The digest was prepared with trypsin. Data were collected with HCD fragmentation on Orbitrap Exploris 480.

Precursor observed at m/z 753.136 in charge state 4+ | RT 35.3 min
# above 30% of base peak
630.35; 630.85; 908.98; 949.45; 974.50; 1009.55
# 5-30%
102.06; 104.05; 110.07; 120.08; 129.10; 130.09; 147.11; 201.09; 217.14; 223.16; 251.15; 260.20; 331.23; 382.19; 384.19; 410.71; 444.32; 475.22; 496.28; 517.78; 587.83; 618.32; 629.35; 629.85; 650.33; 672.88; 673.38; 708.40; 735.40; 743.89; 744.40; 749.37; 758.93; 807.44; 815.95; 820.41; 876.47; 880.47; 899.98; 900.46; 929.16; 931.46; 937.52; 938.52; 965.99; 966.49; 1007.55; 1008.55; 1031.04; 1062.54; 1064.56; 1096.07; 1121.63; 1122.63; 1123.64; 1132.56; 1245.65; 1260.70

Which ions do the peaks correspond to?
147.11 = y1 +K, 260.20 = y2 +L, 331.23 = y3 +A, 444.32 = y4 +L, 587.83 = y11^2, 672.88 = y13^2 +GL, 708.40 = y14^2 +A, 758.93 = y15^2 +T, 815.95 = y16^2 +N, 880.47 = y17^2 +E, 908.98 = y18^2 +G, 974.50 = y19^2 +M, 1031.04 = y20^2 +I, 201.09 = b2 +AE, 618.32 = b6, 749.37 = b7 +M, 820.41 = b8 +A, 410.71 = b8^2, 949.45 = b9 +E, 475.22 = b9^2, 1062.54 = b10 +I, 129.10 = y1-H2O, 130.09 = y1-NH3, 807.44 = y16-NH3^2, 899.98 = y18-H2O^2, 900.46 = y18-NH3^2, 965.99 = y19-NH3^2, 102.06 = imm. E, 104.05 = imm. M, 120.08 = imm. F, 966.49 = y19-NH3^2 iso1

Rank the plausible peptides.
- AEKFAAMAEIMGENTAGLSTRDAAELALK (prob. 0.99)

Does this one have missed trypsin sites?
Yes: after K3 and R21 (2 in all).

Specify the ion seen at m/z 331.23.
Ion y3 is the peak at m/z 331.23: the last 3 residues (ALK), charge 1+.